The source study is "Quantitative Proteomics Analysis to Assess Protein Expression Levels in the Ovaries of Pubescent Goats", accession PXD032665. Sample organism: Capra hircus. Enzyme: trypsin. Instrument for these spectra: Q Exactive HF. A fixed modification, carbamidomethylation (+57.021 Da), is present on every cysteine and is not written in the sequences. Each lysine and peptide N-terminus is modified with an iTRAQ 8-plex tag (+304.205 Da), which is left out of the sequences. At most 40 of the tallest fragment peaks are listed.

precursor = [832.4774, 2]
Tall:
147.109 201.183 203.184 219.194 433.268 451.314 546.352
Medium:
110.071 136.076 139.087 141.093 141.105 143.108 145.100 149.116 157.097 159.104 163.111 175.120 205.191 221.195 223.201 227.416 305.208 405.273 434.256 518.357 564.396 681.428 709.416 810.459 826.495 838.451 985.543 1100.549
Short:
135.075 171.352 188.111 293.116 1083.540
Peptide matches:
1. QLYEFDIK, probability 99%
PTMs: only the fixed ones
Theoretical neutral mass: 1662.9442 Da
Explained intensity: 46%
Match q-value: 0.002
Protein match: N-acetylglucosamine-6-sulfatase (GNS, P50426)
Measured neutral mass: 1662.940 Da
Marked peaks:
451.31 → y1
564.40 → y2
826.50 → y4
433.27 → b1
546.35 → b2
709.42 → b3
838.45 → b4
985.54 → b5
1100.55 → b6
1083.54 → b6-NH3
405.27 → a1
518.36 → a2
681.43 → a3
810.46 → a4
136.08 → immonium Y
305.21 → cleaved tag